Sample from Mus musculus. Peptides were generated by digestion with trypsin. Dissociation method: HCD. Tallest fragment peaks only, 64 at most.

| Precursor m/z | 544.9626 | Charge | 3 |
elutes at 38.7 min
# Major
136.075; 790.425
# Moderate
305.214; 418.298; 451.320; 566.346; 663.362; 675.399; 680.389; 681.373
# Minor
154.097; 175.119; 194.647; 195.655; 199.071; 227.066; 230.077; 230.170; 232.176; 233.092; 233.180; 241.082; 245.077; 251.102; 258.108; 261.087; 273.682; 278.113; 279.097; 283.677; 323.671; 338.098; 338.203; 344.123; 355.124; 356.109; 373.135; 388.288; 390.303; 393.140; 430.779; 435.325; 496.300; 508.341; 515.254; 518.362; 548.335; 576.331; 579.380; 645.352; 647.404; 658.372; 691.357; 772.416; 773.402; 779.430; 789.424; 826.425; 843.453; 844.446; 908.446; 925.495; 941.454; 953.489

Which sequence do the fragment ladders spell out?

The neutral mass calculated from the precursor m/z 544.9626 and charge 3+ is 1631.866 Da.

With water plus a proton (19.018) as the starting point, the y ladder from the C-terminus reads:
y1 451.320: +432.302 = K(+304.21)
y2 566.346: +115.026 = D
y3 680.389: +114.043 = N
y4 843.453: +163.064 = Y
Intact peptide (MH+) less the final y ion: 789.42 = a gap that this step does not resolve

b series | from N-terminus | start H+ (1.007):
b1 418.298: +417.291 = L/I with the terminal +304.21
b3 675.399: +257.101 = maybe A + W, or C(+57.02) + P, or E + Q; order not shown
b4 790.425: +115.026 = D
b5 953.489: +163.064 = Y
(MH+ - H2O) less the final b ion: 661.37 = a gap that this step does not resolve

That gives [TMTpro]-L{257.101}DYNDK[TMTpro]; these steps do not settle the rest. Any L could be I.

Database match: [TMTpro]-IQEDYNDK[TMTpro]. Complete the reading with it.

- QE: calculated 257.101, observed 257.101
Peptide mass: 1631.865 Da (calculated).

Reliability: 0.99
Ions assigned:
y1	451.320
y2	566.346
y2++	283.677
y3	680.389
y4	843.453
b1	418.298
b3	675.399
b4	790.425
b5	953.489
y2-H2O	548.335
y3-NH3	663.362
y4-NH3	826.425
y5-NH3	941.454
b3-NH3	658.372
b4-H2O	772.416
b4-NH3	773.402
a1	390.303
a2	518.362
a3	647.404
a5	925.495
int. ED-H2O	227.066
int. ND	230.077
int. ED	245.077
int. DY-CO	251.102
int. QE	258.108
int. YN	278.113
int. DY	279.097
int. QED-H2O	355.124
int. QED	373.135
int. DYN	393.140
imm. Y	136.075
whole tag	305.214